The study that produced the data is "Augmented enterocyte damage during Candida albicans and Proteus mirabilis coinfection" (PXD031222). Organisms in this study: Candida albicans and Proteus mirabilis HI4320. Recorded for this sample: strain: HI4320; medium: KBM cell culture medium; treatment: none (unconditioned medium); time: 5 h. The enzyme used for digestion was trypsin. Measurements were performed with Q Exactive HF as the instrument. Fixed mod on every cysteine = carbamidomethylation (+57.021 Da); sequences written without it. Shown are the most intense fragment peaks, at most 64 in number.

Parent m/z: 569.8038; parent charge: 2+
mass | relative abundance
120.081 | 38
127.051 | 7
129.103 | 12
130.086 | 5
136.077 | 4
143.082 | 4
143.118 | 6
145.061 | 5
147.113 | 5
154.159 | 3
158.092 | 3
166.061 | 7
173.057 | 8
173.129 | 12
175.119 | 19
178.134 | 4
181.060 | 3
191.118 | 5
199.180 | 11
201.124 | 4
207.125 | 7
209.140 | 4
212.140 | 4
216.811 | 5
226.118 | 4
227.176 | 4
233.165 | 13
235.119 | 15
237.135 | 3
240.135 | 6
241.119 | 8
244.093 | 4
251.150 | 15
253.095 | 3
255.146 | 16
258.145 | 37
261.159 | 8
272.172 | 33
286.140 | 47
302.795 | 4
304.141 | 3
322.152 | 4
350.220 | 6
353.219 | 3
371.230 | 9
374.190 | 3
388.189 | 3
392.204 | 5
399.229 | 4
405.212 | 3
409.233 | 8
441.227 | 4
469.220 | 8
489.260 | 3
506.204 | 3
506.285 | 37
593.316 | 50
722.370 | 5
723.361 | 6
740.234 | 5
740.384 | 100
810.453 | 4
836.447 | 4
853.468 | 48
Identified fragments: 175.119 y1 +R | 272.172 y2 +P | 409.233 y3 +H | 506.285 y4 +P | 593.316 y5 +S | 740.384 y6 +F | 853.468 y7 +I | 173.057 b2 +N[+0.9840]G | 286.140 b3 +I | 399.229 b4 +I | 158.092 y1-17 | 255.146 y2-17 | 392.204 y3-17 | 489.260 y4-17 | 722.370 y6-18 | 723.361 y6-17 | 836.447 y7-17 | 145.061 a2 | 258.145 a3 | 371.230 a4 | 199.180 internal-II-28 | 207.125 internal-PH-28 | 227.176 internal-II | 233.165 internal-IF-28 | 235.119 internal-PH | 261.159 internal-IF | 304.141 internal-SPH-18 | 322.152 internal-SPH | 469.220 internal-FSPH | 120.081 imm(F)
Call: N[+0.9840]GIIFSPHPR (98%)
Modified residues: deamidation on N1
Formula: C52H79N15O14
Calculated monoisotopic mass: 1137.5931 Da
Precursor error: -0.0 ppm
Matched intensity: 76%
Source protein: Aldehyde-alcohol dehydrogenase (adhE, B4EXR9)
Protein positions: 132-141
Organism: Proteus mirabilis
Neutral mass: 1137.593 Da
Order not fixed by the main ion series: N1-G2